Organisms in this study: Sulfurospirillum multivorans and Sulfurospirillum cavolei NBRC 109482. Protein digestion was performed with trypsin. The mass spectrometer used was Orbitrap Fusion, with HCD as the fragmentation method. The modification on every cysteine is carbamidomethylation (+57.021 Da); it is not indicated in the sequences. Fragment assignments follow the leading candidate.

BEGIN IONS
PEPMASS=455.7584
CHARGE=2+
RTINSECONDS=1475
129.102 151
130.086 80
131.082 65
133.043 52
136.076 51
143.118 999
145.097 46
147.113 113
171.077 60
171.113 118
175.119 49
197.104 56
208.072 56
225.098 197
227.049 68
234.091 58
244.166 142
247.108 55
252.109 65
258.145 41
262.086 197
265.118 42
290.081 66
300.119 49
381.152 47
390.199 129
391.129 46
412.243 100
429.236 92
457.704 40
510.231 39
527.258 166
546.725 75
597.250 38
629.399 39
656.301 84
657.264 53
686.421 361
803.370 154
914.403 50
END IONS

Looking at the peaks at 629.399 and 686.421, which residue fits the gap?
The separation is 57.022, consistent with glycine (G) at residue mass 57.021.

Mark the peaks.
y1 = 175.119 | y5 = 629.399 | y6 = 686.421 | y7^2+ = 412.243 | b2 = 225.098 | b5 = 510.231 | a2 = 197.104

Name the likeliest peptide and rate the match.
SHGVEILR (99%)

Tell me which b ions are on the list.
b2 and b5.

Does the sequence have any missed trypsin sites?
No missed cleavages.

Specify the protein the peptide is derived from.
Isoleucine--tRNA ligase (ileS, A0A2D3WA92, Sulfurospirillum cavolei), residues 628 to 635 (shared; other genes: 1).

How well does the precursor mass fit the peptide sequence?
Expected m/z 455.7589; deviation -1.1 ppm.